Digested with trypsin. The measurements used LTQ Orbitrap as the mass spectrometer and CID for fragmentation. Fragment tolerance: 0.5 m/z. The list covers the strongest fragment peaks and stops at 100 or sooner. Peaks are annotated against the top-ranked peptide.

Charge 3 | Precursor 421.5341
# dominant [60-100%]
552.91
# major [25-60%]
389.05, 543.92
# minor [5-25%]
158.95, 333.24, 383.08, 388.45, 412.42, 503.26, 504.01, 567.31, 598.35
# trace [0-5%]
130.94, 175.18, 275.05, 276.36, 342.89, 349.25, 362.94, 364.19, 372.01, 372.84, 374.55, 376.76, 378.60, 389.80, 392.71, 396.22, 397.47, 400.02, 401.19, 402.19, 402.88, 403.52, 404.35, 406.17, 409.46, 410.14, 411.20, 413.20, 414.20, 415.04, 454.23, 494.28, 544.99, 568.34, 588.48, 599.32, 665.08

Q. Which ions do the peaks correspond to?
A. y3 (401.19) | y5++ (333.24) | y8++ (503.26) | y9++ (552.91) | y10++ (588.48) | b2 (158.95) | b4 (414.20) | b6 (598.35) | y5-H3PO4 (567.31) | y9-H3PO4++ (504.01) | y9-H2O++ (543.92) | b4-H2O (396.22) | b8-H3PO4++ or y3-H2O (383.08) | parent-H3PO4+++ (389.05) | b6 13C (599.32)

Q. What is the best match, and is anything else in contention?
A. SAVRPSPS[Phospho]PER
How sure: very strong, 98%

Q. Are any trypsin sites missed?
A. The peptide contains none.

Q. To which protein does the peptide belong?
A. Serine/arginine repetitive matrix protein 2 (Srrm2, Q8BTI8), residues 344 to 354.

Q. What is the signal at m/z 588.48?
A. m/z 588.48 corresponds to y10++, i.e. the last 10 residues (AVRPSPSPER), charge 2+.